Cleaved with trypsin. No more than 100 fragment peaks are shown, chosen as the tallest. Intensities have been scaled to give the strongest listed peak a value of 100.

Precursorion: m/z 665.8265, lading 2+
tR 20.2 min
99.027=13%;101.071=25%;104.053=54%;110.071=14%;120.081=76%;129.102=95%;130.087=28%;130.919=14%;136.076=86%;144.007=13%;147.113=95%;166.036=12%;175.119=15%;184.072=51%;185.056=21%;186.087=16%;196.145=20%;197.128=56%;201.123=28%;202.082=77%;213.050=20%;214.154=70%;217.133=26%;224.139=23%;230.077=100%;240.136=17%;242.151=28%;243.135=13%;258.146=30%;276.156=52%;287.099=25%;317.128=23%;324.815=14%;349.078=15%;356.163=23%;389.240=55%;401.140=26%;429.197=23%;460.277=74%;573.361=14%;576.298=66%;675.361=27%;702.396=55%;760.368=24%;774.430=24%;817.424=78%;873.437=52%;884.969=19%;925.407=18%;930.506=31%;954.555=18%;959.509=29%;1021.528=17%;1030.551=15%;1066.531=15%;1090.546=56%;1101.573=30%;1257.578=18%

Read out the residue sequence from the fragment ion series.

From precursor m/z 665.8265 and charge 2+, the neutral mass comes to 1329.638 Da.

y ladder from the C-terminus, baseline water + proton = 19.018:
y1 147.113: +128.095 = K
y2 276.156: +129.043 = E
y3 389.240: +113.084 = L/I
y4 460.277: +71.037 = A
y5 573.361: +113.084 = L/I
y6 702.396: +129.035 = E
y7 817.424: +115.028 = D
y8 930.506: +113.082 = L/I
y10 1101.573: +171.067 = perhaps G + N (order unknown)
MH+ exceeds the last y ion by 229.07, corresponding to perhaps D + N (order unknown)

b ladder as read from the N-terminus, with a proton (1.007) as the base:
b2 230.077: +229.070 = perhaps D + N (order unknown)
b3 287.099: +57.022 = G
b4 401.140: +114.041 = N

What the steps support is {229.070}GNLDELALEK; they leave the rest open. Each L may be isoleucine.

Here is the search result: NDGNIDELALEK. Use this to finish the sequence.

ND accounts for the 229.070 gap (calc. 229.070).
Its calculated mass is 1329.641 Da, and the precursor gives 1329.638.

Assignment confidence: very strong, 99%
Annotation:
m/z 129.10: y1-H2O
m/z 130.09: y1-NH3
m/z 147.11: y1
m/z 202.08: a2
m/z 213.05: b2-NH3
m/z 230.08: b2
m/z 258.15: y2-H2O
m/z 276.16: y2
m/z 287.10: b3
m/z 389.24: y3
m/z 401.14: b4
m/z 429.20: int. DELA
m/z 460.28: y4
m/z 573.36: y5
m/z 702.40: y6
m/z 817.42: y7
m/z 930.51: y8
m/z 1101.57: y10